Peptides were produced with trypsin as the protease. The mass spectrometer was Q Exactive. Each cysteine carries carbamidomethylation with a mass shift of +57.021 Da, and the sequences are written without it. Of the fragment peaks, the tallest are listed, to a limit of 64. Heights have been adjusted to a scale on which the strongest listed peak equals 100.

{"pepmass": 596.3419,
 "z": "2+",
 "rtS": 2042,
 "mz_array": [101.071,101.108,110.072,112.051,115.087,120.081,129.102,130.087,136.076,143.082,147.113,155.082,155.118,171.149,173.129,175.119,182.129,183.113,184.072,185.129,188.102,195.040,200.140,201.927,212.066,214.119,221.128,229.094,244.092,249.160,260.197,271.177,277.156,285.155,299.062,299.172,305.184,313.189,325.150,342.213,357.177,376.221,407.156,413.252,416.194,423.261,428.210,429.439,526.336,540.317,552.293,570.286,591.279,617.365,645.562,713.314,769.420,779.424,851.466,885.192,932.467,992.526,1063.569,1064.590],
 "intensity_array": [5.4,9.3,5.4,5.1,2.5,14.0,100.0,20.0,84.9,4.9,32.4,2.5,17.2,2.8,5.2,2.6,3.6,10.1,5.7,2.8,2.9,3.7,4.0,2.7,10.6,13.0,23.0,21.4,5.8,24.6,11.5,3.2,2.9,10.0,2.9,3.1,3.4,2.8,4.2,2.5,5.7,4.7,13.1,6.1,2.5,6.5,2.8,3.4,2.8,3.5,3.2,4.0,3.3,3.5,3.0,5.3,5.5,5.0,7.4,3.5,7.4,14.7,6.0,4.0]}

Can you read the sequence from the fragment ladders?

Precursor record: m/z 596.3419 | charge 2+ | neutral mass 1190.669 Da.

The y ions, taken from the C-terminus, build up from water plus a proton (19.018):
y1 147.113: +128.095 = K
y2 260.197: +113.084 = L/I
y3 423.261: +163.064 = Y
y4 552.293: +129.032 = E
y6 779.424: +227.131 = a gap that fits A + R, or L/I + N, or Q + V (order open)
y? 992.526: +213.102 = a gap that fits N + V (order open)
y? 1063.569: +71.043 = A
What remains between the final y ion and the whole peptide (MH+)? 128.11 = K

b series, read from the N-terminus, beginning at a proton (1.007):
b2 200.140: +199.133 = a gap that fits A + K (order open)
b3 271.177: +71.037 = A
b4 342.213: +71.036 = A
b5 413.252: +71.039 = A
b6 526.336: +113.084 = L/I
b8 769.420: +243.084 = a gap that fits D + Q, or E + N, or G + W (order open)
From the last b ion to the whole peptide (MH+, less water): 404.25 = a gap of unknown composition

b 526.336 plus y 552.293 differs from the neutral mass plus two protons by 114.05 = N

The peptide assignment is KAAAAINEYLK, for which the calculated mass is 1190.666 Da. The mass differences alone cannot distinguish L from I.

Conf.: 99%
Interpreted peaks: 101.108 [a1], 129.102 [y1-H2O], 130.087 [y1-NH3], 136.076 [immonium Y], 147.113 [y1], 182.129 [b2-H2O], 183.113 [b2-NH3], 200.140 [b2], 214.119 [internal AAA], 260.197 [y2], 271.177 [b3], 285.155 [internal AAAA], 299.172 [internal AIN], 342.213 [b4], 357.177 [internal INE], 407.156 [internal NEY], 413.252 [b5], 423.261 [y3], 526.336 [b6], 552.293 [y4], 769.420 [b8], 779.424 [y6], 992.526 [y9], 1063.569 [y10]